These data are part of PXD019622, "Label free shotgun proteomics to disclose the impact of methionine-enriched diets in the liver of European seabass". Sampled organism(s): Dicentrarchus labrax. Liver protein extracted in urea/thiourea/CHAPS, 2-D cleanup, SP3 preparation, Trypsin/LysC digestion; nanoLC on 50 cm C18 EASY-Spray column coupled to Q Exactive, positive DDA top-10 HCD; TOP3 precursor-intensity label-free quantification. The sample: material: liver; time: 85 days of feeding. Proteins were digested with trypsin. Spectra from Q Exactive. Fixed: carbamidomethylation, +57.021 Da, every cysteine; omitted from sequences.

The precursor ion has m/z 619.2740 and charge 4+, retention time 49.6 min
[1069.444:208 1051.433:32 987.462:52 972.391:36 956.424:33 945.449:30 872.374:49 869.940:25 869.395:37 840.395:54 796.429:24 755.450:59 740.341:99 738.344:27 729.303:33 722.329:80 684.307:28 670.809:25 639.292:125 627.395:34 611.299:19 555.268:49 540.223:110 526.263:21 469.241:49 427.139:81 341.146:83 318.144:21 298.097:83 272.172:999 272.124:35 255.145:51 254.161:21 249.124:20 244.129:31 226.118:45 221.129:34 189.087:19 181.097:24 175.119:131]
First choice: CHELVTFSCPGADKGPDTDDPR (confidence 90%)
Mods: only the fixed ones | Calculated monoisotopic mass: 2473.0638 Da | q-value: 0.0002 | Protein match: Protein kinase C (prkcaa, A0A8C4HHG7) | Location: 76-97 | Taxon: Dicentrarchus labrax | Order taken from the database: C1-H2, F7-C9, P10-K14, G15-D20
Interpreted peaks: y1 = 175.119, y2 = 272.172, y8 = 872.374, y13++ = 670.809, b2 = 298.097, b3 = 427.139, b4 = 540.223, b5 = 639.292, b6 = 740.341, y2-H2O = 254.161, y2-NH3 = 255.145, b6-H2O = 722.329, b7-H2O = 869.395, b8-H2O = 956.424, a5 = 611.299, int TF-CO = 221.129, int PGA = 226.118, int DK = 244.129, int TF = 249.124, int PGAD = 341.146, int PGADK = 469.241, int PGADKG = 526.263